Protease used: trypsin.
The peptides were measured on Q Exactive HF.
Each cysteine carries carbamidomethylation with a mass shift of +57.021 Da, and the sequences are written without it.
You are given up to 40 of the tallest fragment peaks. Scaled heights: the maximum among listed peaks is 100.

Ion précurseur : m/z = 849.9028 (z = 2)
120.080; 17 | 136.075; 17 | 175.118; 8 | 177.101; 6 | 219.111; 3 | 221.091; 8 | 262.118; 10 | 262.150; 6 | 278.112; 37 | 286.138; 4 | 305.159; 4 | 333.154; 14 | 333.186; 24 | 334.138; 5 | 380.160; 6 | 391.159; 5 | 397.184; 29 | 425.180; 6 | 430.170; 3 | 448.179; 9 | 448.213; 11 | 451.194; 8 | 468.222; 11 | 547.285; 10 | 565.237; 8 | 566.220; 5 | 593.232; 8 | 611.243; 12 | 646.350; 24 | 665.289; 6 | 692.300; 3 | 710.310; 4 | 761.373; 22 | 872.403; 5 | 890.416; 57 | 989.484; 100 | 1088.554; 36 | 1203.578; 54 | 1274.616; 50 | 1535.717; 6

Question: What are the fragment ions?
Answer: {"175.118": "y1 +R", "262.150": "y2 +S", "333.186": "y3 +A", "448.213": "y4 +D", "547.285": "y5 +V", "646.350": "y6 +V", "761.373": "y7 +D", "890.416": "y8 +E", "989.484": "y9 +V", "1088.554": "y10 +V", "1203.578": "y11 +D", "1274.616": "y12 +A", "1535.717": "y15 +GGF", "221.091": "b2 +YG", "278.112": "b3 +G", "425.180": "b4 +F", "611.243": "b6 +AD", "710.310": "b7 +V", "872.403": "y8-H2O", "593.232": "b6-H2O", "692.300": "b7-H2O", "397.184": "a4", "219.111": "internal-FA", "262.118": "internal-GGF", "286.138": "internal-ADV", "333.154": "internal-GGFA", "334.138": "internal-FAD", "391.159": "internal-GFAD", "120.080": "imm(F)", "136.075": "imm(Y)"}

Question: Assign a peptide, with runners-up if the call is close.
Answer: YGGFADVVEDVVDASR (99%)

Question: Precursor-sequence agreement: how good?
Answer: The m/z should be 849.9021 in theory, so the error is +0.8 ppm.